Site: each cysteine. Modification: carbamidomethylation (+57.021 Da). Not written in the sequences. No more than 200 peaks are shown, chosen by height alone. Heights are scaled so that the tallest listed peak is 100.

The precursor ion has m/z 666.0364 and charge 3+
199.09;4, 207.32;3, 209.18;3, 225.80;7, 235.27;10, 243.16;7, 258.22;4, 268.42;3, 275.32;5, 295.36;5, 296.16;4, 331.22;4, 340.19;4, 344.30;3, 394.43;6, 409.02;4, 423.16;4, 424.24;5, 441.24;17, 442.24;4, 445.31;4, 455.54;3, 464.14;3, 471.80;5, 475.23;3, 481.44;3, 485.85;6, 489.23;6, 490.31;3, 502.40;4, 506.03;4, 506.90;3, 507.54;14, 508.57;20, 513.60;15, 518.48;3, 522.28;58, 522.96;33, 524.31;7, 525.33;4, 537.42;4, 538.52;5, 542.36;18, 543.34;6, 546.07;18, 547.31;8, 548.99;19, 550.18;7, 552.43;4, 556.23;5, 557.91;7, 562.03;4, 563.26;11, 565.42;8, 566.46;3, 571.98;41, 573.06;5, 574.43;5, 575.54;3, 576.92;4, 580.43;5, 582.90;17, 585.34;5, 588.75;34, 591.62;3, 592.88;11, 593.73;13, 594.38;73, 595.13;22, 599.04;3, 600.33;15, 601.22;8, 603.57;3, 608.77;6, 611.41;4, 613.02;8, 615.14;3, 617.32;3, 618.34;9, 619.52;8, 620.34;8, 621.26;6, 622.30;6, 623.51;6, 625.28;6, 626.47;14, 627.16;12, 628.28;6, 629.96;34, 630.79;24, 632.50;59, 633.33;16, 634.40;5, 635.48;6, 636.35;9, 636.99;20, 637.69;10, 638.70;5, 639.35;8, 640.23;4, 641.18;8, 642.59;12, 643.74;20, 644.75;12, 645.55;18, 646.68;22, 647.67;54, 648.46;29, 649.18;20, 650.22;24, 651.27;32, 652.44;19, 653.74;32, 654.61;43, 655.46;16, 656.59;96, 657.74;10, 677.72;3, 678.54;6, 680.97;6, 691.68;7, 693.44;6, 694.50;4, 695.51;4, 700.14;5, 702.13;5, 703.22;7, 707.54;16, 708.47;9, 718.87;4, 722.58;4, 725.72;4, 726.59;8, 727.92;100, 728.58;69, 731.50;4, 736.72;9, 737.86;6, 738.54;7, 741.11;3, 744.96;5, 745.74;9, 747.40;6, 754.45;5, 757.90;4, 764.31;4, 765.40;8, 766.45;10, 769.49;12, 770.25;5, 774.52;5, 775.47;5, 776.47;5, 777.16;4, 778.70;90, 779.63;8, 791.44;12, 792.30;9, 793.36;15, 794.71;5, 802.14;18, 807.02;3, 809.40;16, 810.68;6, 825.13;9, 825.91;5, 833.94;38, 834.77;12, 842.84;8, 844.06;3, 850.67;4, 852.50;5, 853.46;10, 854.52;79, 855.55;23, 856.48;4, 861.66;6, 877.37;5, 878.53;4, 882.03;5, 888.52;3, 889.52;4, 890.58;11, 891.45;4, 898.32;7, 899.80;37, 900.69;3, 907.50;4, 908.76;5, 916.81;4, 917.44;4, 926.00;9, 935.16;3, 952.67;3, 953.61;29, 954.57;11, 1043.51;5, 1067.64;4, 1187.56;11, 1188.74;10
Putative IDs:
1. TPNQTPVAPHVFAEILQK(+6.02) 99%
Modified residues: a heavy SILAC label on K18 | Formula: C85[13C]6H144N24O26 | Calculated monoisotopic mass: 1995.0885 Da | Matched intensity: 36% | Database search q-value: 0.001 | Protein match: NuA3 HAT complex component NTO1 (NTO1, Q12311) | Protein positions: 488-505 | Organism: Saccharomyces cerevisiae | Precursor neutral mass: 1995.087 Da | Order taken from the database: L16-K18
Fragment assignments:
199.09 b2
441.24 b4
442.24 b4 isotope
507.54 y4
522.28 b10^2+
542.36 b5
543.34 b5 isotope
546.07 y9^2+
571.98 b11^2+
594.38 y10^2+
629.96 y11^2+
632.50 y17^3+
636.35 y5
639.35 b6
640.23 b6 isotope
645.55 b12^2+
707.54 y6
708.47 y6 isotope
727.92 y13^2+
745.74 b14^2+
778.70 y14^2+
791.44 b8-H2O
802.14 b15^2+
809.40 b8
842.84 y15^2+
854.52 y7
855.55 y7 isotope
899.80 y16^2+
953.61 y8
954.57 y8 isotope
1043.51 b10
1187.56 y10
1188.74 y10 isotope

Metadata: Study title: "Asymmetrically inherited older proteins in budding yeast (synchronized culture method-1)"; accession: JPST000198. Sample organism: Saccharomyces cerevisiae. Conditions of this sample: material: mother cells; treatment: alpha-factor synchronization; time: one cell cycle after G1 release; fraction: fraction 15. The digesting enzyme was trypsin. The spectra were recorded on LTQ Orbitrap. The fragment scans are low resolution (about ±0.5 m/z).